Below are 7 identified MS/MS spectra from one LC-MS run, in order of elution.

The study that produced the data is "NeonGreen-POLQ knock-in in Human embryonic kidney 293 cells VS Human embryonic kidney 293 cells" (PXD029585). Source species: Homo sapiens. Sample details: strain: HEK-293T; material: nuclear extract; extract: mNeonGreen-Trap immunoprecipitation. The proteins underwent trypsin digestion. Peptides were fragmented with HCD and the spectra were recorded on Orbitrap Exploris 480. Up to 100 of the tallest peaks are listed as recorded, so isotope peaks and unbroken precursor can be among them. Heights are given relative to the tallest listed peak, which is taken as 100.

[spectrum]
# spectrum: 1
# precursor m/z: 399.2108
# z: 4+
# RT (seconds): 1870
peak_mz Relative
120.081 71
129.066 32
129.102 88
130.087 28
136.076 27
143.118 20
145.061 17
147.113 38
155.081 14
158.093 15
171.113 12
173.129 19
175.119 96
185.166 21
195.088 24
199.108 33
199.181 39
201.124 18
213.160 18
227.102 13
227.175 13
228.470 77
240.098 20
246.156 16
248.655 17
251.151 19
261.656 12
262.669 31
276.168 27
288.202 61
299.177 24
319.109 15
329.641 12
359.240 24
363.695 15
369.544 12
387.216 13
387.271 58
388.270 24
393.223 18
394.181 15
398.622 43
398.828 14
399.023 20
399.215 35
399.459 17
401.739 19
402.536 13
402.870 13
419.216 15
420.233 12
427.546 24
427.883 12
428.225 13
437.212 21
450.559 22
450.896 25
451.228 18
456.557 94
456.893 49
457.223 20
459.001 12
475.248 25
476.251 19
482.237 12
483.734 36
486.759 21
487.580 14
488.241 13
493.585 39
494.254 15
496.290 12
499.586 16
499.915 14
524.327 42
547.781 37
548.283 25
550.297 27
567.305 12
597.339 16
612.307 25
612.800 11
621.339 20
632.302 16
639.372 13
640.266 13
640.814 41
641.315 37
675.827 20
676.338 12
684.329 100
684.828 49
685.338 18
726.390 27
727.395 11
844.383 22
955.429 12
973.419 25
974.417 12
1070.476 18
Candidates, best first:
#1 ILSGEKEFERETR | firm
PTMs: none; Chemical formula: C68H112N20O24; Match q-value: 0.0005
What each peak is: immonium F at 120.08, y1-NH3 at 158.09, y1 at 175.12, a2 at 199.18, b2 at 227.18, y2 at 276.17, y6++ at 419.22, y10+++ at 427.55, y10+++ iso1 at 427.88, y11+++ at 456.56, y11+++ iso1 at 456.89, y7++ at 483.73, y12+++ at 494.25, y8++ at 547.78, y8++ iso1 at 548.28, y9++ at 612.31, y10-NH3++ at 632.30, y10++ at 640.81, y10++ iso1 at 641.32, y11-NH3++ at 675.83, y11++ at 684.33, y11++ iso1 at 684.83

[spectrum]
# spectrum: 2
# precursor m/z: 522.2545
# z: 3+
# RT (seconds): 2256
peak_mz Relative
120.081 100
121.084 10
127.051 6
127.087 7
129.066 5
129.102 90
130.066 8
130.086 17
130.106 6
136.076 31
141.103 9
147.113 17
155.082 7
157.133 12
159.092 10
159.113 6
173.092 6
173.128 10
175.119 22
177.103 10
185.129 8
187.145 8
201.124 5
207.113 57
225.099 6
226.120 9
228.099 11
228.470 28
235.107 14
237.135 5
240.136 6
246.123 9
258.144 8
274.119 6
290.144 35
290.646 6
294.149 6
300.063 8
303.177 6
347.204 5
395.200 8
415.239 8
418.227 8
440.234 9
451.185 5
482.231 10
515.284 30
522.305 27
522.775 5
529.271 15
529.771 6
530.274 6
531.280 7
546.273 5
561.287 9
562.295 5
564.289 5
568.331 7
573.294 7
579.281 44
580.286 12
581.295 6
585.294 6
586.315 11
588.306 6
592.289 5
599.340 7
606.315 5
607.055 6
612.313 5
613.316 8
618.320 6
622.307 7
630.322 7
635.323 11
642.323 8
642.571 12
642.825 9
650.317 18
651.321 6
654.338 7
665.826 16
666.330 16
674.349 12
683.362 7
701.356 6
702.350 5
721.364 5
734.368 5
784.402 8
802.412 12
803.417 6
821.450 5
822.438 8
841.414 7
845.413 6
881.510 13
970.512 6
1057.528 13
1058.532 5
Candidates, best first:
#1 SFSWSSSLDKHQR | firm
PTMs: none; Chemical formula: C68H101N21O22; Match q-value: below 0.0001
What each peak is: immonium F at 120.08, immonium F iso1 at 121.08, immonium W at 159.09, y1 at 175.12, a2 at 207.11, b2 at 235.11, y2 at 303.18, y3 at 440.23, y9++ at 529.27, y9++ iso1 at 529.77, y9++ iso2 at 530.27, y4 at 568.33, y10++ at 622.31, y11++ at 665.83, y11++ iso1 at 666.33, y5 at 683.36, y8 at 970.51, y9 at 1057.53, y9 iso1 at 1058.53
Likely also present: MQKEITALAPSTM(+15.99)K (3+, m/z 522.27): y1 at 147.11, y2 at 294.15, y5 at 579.28, b5 at 630.32, y6 at 650.32, b7 at 802.41

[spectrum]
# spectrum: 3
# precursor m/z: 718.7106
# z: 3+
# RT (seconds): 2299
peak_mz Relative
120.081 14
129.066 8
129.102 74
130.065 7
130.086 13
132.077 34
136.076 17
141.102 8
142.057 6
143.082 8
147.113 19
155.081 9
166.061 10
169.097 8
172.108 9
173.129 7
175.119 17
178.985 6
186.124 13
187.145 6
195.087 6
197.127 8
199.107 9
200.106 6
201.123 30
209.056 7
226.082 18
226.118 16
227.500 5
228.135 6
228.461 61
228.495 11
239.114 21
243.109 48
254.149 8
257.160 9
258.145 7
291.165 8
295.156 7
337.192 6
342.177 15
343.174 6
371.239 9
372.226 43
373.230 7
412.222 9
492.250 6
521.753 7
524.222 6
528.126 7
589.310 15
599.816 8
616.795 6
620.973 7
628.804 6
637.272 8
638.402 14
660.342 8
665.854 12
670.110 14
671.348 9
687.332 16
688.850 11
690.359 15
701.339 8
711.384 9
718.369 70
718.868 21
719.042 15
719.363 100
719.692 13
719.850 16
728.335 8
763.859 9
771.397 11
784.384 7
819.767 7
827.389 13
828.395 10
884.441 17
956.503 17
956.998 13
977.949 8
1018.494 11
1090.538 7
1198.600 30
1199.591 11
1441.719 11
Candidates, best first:
#1 NQVGTISAGKPMFSHQVPQK | good
PTMs: none; Chemical formula: C94H152N28O28S; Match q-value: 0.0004
What each peak is: immonium F at 120.08, y1-H2O at 129.10, y1-NH3 at 130.09, y1 at 147.11, b2-NH3 at 226.08, b2 at 243.11, y2-H2O at 257.16, y2-NH3 at 258.15, b3 at 342.18, y3 at 372.23, y3 iso1 at 373.23, y7++ at 412.22, y10++ at 599.82, b14-NH3++ at 701.34, b8 at 771.40, b10 at 956.50, y10 at 1198.60

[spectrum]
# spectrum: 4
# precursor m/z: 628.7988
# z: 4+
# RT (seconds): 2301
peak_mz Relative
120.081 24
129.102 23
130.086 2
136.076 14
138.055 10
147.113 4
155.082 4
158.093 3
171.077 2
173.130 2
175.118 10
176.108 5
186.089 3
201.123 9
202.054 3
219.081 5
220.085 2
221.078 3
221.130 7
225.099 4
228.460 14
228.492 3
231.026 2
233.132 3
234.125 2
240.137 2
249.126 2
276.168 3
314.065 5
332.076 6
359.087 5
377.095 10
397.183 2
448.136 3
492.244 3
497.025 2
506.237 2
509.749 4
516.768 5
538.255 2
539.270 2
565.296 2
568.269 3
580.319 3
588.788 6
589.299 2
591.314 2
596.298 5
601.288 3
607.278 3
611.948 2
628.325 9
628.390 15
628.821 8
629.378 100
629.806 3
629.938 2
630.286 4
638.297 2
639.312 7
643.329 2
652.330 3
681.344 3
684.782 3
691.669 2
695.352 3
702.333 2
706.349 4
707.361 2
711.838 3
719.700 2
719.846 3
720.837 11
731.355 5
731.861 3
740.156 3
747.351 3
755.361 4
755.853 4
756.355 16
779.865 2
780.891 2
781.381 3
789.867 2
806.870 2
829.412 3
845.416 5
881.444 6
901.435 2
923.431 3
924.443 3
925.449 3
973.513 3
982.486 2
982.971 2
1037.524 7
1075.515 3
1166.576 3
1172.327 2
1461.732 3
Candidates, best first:
#1 FTNANFQEVSAHTSSGKDVSETR | firm
PTMs: none; Chemical formula: C105H162N32O40; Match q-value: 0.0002
What each peak is: immonium F at 120.08, y1-NH3 at 158.09, y1 at 175.12, a2 at 221.13, b2 at 249.13, y2 at 276.17, y4 at 492.24, y5 at 591.31, y12++ at 652.33, y6 at 706.35, y14++ at 731.36, y14++ iso1 at 731.86, y21+++ at 755.36, y15++ at 780.89, y16++ at 845.42, y18++ at 982.97, y20++ at 1075.52, y11 at 1166.58

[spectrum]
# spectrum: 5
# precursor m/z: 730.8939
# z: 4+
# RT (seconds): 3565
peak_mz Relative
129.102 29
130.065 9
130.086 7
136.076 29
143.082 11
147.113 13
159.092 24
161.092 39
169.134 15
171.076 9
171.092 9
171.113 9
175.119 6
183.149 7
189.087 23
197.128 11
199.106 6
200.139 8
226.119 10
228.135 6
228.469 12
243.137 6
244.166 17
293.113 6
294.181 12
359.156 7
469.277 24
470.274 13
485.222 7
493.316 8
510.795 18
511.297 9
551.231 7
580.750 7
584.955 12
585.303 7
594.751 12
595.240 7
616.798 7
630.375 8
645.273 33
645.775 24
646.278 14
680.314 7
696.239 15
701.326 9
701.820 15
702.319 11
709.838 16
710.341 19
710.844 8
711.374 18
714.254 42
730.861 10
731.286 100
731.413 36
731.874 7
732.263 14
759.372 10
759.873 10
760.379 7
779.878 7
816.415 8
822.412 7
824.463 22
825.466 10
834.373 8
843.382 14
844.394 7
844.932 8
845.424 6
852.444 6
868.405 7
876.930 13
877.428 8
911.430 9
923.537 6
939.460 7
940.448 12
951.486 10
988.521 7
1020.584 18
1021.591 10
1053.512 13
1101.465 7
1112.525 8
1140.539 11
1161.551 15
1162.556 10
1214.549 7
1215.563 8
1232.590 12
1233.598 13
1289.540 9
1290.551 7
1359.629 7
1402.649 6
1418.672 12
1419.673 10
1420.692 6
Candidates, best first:
#1 LNKNPGPTLELQDGPGAPTPVLNQPGAPK | good
PTMs: none; Chemical formula: C129H210N36O41; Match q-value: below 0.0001
What each peak is: y1-H2O at 129.10, y1-NH3 at 130.09, y1 at 147.11, a2 at 200.14, b2 at 228.14, y2 at 244.17, y5 at 469.28, b4 at 470.27, y10++ at 510.80, y10++ iso1 at 511.30, y7 at 711.37, b16++ at 816.42, y8 at 824.46, y8 iso1 at 825.47, y9 at 923.54, y10 at 1020.58, y10 iso1 at 1021.59

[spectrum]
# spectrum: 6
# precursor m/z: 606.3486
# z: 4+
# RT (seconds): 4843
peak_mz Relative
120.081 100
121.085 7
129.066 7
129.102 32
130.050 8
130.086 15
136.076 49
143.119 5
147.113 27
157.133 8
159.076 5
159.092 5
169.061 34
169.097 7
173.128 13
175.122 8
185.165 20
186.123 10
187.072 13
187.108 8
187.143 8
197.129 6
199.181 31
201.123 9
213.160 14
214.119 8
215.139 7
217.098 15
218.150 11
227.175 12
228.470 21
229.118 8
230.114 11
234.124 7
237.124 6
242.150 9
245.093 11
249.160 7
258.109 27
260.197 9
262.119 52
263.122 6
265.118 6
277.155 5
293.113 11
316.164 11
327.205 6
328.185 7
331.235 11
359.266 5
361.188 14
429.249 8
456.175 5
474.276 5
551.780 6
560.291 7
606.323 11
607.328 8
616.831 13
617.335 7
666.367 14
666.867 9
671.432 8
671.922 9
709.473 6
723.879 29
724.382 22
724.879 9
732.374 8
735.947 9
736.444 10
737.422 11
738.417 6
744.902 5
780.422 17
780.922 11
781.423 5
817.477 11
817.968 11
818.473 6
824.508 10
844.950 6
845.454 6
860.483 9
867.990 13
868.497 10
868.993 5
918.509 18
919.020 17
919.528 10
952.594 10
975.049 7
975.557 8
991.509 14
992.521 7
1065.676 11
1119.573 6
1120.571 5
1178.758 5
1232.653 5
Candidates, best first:
#1 FNVLLTTYEYIIKDKHILAK | firm
PTMs: none; Chemical formula: C116H184N26O30; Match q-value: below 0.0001
What each peak is: immonium F at 120.08, immonium F iso1 at 121.09, y1-H2O at 129.10, y1-NH3 at 130.09, immonium Y at 136.08, y1 at 147.11, y2-NH3 at 201.12, y2 at 218.15, a2 at 234.12, b2-NH3 at 245.09, b2 at 262.12, b2 iso1 at 263.12, int NVL at 327.21, y3 at 331.24, b3 at 361.19, int YEY at 456.18, b4 at 474.28, y6 at 709.47, y12++ at 735.95, y12++ iso1 at 736.44, y13++ at 817.48, y7 at 824.51, y14++ at 867.99, y14++ iso1 at 868.50, y14++ iso2 at 868.99, y15++ at 918.51, y8 at 952.59, y16++ at 975.05, y16++ iso1 at 975.56, y9 at 1065.68, y10 at 1178.76

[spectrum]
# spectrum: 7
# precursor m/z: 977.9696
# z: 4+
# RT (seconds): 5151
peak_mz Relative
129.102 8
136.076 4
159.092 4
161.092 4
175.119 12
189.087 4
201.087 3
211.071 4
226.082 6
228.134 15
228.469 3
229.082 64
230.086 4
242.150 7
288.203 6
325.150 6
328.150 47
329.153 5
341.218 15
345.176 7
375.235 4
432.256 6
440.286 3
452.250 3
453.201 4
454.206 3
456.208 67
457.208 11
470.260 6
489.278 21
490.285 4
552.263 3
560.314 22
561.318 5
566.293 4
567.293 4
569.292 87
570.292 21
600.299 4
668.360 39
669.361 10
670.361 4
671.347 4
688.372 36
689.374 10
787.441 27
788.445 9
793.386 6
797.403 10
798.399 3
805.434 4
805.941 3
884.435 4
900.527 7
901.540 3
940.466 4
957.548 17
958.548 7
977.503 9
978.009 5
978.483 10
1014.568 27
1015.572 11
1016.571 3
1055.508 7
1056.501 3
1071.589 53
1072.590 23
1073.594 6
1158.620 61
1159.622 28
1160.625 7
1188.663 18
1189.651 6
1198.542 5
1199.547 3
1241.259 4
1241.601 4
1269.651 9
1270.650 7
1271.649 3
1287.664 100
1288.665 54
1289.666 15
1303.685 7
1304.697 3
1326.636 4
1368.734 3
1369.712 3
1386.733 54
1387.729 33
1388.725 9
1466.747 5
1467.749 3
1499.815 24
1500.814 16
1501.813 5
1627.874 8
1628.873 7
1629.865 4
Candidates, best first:
#1 STGSSQLTHKEAWEEEQEVAELLKEEFPAWYEK | good
PTMs: none; Chemical formula: C175H258N42O60; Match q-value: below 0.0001
What each peak is: y1-H2O at 129.10, immonium Y at 136.08, immonium W at 159.09, a2 at 161.09, b2 at 189.09, y6 at 793.39, y7 at 940.47, y9 at 1198.54, y9 iso1 at 1199.55, y10 at 1326.64